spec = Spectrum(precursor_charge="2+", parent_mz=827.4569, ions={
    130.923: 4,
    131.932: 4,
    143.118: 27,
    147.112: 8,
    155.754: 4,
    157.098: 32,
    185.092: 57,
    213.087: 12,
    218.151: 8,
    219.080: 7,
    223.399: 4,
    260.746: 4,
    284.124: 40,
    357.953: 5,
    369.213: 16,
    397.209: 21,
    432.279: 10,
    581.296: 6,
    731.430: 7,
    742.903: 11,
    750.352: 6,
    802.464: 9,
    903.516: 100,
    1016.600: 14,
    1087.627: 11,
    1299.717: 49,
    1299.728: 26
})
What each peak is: y_1 +K (147.112), y_2 +A (218.151), y_4 +TL (432.279), y_7 +ALD (731.430), y_8 +A (802.464), y_9 +T (903.516), y_10 +I (1016.600), y_11 +A (1087.627), y_13 +PD (1299.717), a_2 (143.118), internal PS-CO (157.098), internal PS (185.092), internal PD (213.087), internal PDA (284.124), internal PDAI (397.209), internal PSPDAI (581.296)
Assignment: GIPSPDAITAALDTLAK (firm, 99%)
PTMs: none
Chemical formula: C73H124N18O25
Monoisotopic mass: 1652.8985 Da
Precursor error: +0.5 ppm
From protein: HEAT repeat domain-containing protein (NVIE_001140, A0A060HL27)
Position in protein: 151-167

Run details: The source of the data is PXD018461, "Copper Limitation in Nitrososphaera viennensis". The sample analysed here came from Nitrososphaera viennensis EN76. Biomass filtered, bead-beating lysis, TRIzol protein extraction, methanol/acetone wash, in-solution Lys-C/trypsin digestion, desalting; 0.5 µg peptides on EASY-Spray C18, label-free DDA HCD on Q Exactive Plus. Recorded for this sample: strain: EN76; material: cells; treatment: copper limitation (TETA chelator); time: 13 days; extract: TRIzol protein extract. Protease: trypsin. The spectra were recorded on Q Exactive Plus. The software merged each recognised isotope cluster into one peak at charge 1.